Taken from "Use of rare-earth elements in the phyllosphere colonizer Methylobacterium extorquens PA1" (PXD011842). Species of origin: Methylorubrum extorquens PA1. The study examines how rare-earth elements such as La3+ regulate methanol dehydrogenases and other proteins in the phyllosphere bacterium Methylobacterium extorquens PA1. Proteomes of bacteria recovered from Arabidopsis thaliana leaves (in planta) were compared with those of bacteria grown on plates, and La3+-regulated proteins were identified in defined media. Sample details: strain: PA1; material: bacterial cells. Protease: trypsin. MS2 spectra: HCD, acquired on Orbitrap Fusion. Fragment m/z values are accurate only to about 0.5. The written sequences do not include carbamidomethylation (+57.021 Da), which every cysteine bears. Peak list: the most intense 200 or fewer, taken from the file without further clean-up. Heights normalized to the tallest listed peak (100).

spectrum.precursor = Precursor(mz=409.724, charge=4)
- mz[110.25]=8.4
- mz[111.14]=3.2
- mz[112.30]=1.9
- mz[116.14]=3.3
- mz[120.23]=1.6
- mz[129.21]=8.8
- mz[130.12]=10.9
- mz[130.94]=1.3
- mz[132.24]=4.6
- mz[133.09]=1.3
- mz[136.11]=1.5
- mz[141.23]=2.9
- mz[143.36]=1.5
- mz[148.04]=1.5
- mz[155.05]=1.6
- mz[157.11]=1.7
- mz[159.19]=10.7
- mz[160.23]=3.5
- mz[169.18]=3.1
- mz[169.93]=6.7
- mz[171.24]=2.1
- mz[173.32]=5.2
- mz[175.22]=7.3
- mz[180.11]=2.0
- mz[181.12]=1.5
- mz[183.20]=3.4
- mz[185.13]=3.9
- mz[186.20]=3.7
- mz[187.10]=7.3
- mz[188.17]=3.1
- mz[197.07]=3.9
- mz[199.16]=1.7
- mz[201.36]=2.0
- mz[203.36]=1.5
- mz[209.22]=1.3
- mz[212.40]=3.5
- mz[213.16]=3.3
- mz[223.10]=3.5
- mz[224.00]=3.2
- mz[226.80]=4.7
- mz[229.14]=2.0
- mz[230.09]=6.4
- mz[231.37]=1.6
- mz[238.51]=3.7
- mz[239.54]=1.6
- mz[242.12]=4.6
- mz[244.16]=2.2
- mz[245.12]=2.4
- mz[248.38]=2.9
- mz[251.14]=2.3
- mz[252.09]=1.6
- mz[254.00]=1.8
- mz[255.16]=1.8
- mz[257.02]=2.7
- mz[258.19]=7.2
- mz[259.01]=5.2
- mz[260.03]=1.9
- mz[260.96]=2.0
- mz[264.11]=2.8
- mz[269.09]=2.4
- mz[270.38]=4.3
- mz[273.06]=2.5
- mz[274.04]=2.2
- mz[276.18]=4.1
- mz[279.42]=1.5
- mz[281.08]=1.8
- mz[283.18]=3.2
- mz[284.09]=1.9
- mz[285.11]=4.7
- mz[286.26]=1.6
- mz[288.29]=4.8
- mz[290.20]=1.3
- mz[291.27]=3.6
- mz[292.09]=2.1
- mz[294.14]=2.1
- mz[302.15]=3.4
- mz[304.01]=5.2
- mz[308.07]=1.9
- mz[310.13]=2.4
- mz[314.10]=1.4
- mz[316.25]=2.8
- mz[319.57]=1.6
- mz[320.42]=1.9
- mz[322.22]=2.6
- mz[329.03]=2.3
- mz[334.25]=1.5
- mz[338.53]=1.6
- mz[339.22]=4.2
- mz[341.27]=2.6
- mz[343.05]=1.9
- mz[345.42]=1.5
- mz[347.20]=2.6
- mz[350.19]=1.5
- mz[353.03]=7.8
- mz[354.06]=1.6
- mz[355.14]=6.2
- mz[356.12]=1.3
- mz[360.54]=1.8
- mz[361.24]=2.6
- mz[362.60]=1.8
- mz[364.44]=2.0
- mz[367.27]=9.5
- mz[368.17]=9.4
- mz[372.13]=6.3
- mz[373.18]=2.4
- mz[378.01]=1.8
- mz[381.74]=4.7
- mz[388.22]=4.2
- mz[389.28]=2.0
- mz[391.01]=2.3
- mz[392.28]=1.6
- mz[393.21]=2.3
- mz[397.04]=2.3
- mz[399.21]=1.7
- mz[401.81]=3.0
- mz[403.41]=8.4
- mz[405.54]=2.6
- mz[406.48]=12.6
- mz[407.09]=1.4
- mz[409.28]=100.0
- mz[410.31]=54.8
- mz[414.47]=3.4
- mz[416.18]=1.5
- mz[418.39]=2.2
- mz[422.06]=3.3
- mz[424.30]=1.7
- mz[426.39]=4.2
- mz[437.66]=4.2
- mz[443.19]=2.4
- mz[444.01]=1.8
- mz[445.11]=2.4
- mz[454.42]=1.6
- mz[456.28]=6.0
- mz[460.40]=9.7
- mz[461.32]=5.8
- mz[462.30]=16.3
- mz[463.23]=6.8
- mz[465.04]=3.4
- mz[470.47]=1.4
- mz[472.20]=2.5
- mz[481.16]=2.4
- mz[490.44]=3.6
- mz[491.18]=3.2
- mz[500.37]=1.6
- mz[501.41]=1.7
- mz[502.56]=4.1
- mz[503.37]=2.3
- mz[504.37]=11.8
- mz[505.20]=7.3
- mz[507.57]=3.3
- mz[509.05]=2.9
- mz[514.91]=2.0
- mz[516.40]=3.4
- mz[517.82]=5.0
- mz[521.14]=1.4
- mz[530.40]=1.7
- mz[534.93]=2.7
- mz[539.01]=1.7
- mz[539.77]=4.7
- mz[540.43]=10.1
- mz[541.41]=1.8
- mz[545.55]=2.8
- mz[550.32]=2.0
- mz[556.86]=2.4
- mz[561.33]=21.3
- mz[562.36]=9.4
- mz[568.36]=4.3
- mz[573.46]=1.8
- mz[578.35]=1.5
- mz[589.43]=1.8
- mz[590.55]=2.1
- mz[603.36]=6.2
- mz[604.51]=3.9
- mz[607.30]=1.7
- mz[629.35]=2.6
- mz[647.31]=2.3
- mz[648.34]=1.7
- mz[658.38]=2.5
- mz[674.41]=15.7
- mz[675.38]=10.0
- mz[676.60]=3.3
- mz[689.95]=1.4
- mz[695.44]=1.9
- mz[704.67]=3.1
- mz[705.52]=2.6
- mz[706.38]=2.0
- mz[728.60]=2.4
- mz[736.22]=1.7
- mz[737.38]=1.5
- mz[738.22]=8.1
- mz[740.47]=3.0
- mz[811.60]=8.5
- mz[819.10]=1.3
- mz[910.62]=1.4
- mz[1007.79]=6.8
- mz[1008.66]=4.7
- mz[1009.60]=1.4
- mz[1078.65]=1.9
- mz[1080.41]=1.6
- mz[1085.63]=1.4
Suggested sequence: AWDGKAPVHLVWTR, firm
Chemical formula: C77H114N22O18
Matched intensity: 19%
Cleavages seen: 10 of 13
Measured neutral mass: 1634.867 Da
Order not fixed by the main ion series: A1-W2, D3-K5
Annotated peaks: {"175.22": "y1", "276.18": "y2", "462.30": "y3", "561.33": "y4", "674.41": "y5", "811.60": "y6", "406.48": "y6++", "910.62": "y7", "504.37": "y8++", "1078.65": "y9", "689.95": "y12++", "460.40": "y12+++", "258.19": "b2", "629.35": "b6", "157.11": "y1-H2O", "230.09": "a2", "110.25": "imm H", "159.19": "imm W", "463.23": "y3 M+1", "562.36": "y4 M+1"}